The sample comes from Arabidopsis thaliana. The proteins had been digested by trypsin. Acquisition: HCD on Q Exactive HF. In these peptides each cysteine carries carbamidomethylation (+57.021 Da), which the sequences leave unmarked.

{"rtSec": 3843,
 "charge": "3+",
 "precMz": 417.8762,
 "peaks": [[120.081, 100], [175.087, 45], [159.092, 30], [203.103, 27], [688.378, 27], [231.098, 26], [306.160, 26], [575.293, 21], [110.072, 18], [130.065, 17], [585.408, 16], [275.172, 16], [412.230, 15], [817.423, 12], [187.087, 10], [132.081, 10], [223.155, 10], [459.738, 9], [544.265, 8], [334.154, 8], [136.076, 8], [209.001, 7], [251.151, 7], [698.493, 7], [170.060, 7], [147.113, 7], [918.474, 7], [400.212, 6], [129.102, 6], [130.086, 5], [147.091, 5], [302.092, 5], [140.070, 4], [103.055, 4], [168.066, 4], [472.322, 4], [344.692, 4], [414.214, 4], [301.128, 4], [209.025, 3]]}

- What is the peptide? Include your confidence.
  FWTEIYHGAK
Probability correct: 0.98

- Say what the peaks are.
  147.113: y1, 275.172: y3, 412.230: y4, 575.293: y5, 688.378: y6, 344.692: y6++, 817.423: y7, 918.474: y8, 459.738: y8++, 334.154: b2, 129.102: y1-H2O, 130.086: y1-NH3, 400.212: y7-H2O++, 544.265: y9-NH3++, 306.160: a2, 203.103: internal TE-CO, 231.098: internal TE, 301.128: internal YH, 414.214: internal IYH, 110.072: imm H, 120.081: imm F, 136.076: imm Y, 159.092: imm W

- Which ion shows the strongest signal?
  m/z 120.081 represents imm F, namely the immonium ion of phenylalanine.

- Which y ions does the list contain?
  y1, y3, y4, y5, y6, y7 and y8.